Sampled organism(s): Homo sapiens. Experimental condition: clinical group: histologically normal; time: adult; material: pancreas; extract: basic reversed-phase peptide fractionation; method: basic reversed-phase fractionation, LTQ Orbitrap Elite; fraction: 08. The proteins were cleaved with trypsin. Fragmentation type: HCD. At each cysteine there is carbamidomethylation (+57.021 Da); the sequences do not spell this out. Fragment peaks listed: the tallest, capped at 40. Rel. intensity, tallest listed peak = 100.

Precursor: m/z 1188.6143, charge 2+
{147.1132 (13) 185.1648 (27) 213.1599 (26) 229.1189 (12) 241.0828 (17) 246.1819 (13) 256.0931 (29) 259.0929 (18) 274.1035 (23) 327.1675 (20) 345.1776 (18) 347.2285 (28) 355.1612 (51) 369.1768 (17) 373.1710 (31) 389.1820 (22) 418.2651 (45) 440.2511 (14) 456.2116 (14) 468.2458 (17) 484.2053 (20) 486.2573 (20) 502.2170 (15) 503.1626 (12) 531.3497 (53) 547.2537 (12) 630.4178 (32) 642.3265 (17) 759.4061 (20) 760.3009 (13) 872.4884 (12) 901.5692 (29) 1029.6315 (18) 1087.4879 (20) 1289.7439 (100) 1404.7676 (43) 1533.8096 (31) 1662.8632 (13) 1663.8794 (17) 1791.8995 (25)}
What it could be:
1) VLN[Deamidated]GTVEEEDPYQGTIVLATVK - 99%
Intensity explained: 76%
Protein match: Methionine synthase (MTR, Q99707)
Position in protein: 760-781
Species: Homo sapiens
Measured neutral mass: 2375.214 Da
Residues whose order the peaks leave open: V1-L2, N3-T5, P11-Y12, G14-I16
Assignments:
{147.1132 (13)(y1) 185.1648 (27)(a2) 213.1599 (26)(b2) 229.1189 (12)(LN[Deamidated] internal) 241.0828 (17)(EE-18 internal) 246.1819 (13)(y2) 256.0931 (29)(N[Deamidated]GT-18 internal) 259.0929 (18)(EE internal) 274.1035 (23)(N[Deamidated]GT internal) 327.1675 (20)(?) 345.1776 (18)(?) 347.2285 (28)(y3) 355.1612 (51)(?) 369.1768 (17)(?) 373.1710 (31)(N[Deamidated]GTV internal) 389.1820 (22)(PYQ internal) 418.2651 (45)(y4) 440.2511 (14)(?) 456.2116 (14)(?) 468.2458 (17)(b5-18) 484.2053 (20)(?) 486.2573 (20)(b5) 502.2170 (15)(?) 503.1626 (12)(EEED internal) 531.3497 (53)(y5) 547.2537 (12)(PYQGT internal) 630.4178 (32)(y6) 642.3265 (17)(?) 759.4061 (20)(?) 760.3009 (13)(?) 872.4884 (12)(?) 901.5692 (29)(y9) 1029.6315 (18)(y10) 1087.4879 (20)(b10) 1289.7439 (100)(y12) 1404.7676 (43)(y13) 1533.8096 (31)(y14) 1662.8632 (13)(y15) 1663.8794 (17)(y15 M+1) 1791.8995 (25)(y16)}